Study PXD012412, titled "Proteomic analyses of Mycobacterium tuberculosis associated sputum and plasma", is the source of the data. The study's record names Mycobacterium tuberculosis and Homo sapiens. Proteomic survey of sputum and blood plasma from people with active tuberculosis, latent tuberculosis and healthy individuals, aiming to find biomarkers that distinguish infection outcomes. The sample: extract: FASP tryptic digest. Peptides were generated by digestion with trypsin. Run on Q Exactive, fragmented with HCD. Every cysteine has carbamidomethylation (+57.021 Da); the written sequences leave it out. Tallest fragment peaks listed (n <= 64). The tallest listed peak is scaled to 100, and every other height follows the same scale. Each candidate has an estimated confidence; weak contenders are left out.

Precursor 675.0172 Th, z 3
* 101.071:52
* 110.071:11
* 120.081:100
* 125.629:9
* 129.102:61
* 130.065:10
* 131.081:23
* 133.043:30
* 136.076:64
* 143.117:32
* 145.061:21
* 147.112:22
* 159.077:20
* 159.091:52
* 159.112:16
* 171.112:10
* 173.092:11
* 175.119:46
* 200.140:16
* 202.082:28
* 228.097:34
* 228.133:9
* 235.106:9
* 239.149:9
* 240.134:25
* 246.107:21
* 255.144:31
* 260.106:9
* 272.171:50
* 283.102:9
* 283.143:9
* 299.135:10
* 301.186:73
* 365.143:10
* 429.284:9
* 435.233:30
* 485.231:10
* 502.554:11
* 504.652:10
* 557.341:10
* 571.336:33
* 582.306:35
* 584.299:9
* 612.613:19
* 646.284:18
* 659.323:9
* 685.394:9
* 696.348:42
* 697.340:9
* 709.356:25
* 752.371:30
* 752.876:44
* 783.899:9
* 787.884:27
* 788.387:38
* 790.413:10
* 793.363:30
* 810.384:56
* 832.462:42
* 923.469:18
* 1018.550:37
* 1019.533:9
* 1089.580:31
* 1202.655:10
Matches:
1. ASQGISNYLAWFQQKPGK (prob. 99%)
Theoretical neutral mass: 2022.0323 Da | Precursor mass error: -1.3 ppm | Bond coverage: 11 of 17 | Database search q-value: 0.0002 | Organism: Homo sapiens | Measured neutral mass: 2022.030 Da | Order not fixed by the main ion series: A1-S2, Q3-I5, S6-Y8, P16-G17
Assigned peaks: y1 at 147.112; y3 at 301.186; y4 at 429.284; y5 at 557.341; y6 at 685.394; y7 at 832.462; y8 at 1018.550; y9 at 1089.580; y10 at 1202.655; y13++ at 783.899; b2 at 159.077; y1-H2O at 129.102; a2 at 131.081; SNY internal at 365.143; imm Q at 101.071; imm F at 120.081; imm Y at 136.076; imm W at 159.091